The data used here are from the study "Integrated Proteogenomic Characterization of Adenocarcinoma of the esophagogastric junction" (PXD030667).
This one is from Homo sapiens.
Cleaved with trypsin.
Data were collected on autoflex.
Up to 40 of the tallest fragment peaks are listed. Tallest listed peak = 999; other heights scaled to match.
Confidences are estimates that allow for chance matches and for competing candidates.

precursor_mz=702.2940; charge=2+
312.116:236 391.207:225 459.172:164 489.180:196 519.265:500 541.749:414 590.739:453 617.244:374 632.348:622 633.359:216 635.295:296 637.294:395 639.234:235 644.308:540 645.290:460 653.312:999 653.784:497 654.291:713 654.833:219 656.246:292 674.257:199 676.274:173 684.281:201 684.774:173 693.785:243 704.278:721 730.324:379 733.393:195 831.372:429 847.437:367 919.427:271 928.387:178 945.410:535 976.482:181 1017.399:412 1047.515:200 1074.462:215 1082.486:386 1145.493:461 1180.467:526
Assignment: EEAENTLQS[Phospho]FR [almost certain, 99%]
Mods: phosphorylation on S9
Theoretical neutral mass: 1402.5766 Da
Matched intensity: 50%
Backbone bonds with an ion: 7 of 10
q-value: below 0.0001
Precursor neutral mass: 1402.573 Da
Peak assignments: 312.116 is b3-H2O; 391.207 is y3-H3PO4; 459.172 is b4; 489.180 is y3; 519.265 is y4-H3PO4; 617.244 is y4; 632.348 is y5-H3PO4; 653.312 is prec-H3PO4 2+; 656.246 is b6-H2O; 674.257 is b6; 693.785 is prec-NH3 2+; 730.324 is y5; 733.393 is y6-H3PO4; 831.372 is y6; 847.437 is y7-H3PO4; 928.387 is y7-NH3; 945.410 is y7; 976.482 is y8-H3PO4; 1047.515 is y9-H3PO4; 1074.462 is y8; 1145.493 is y9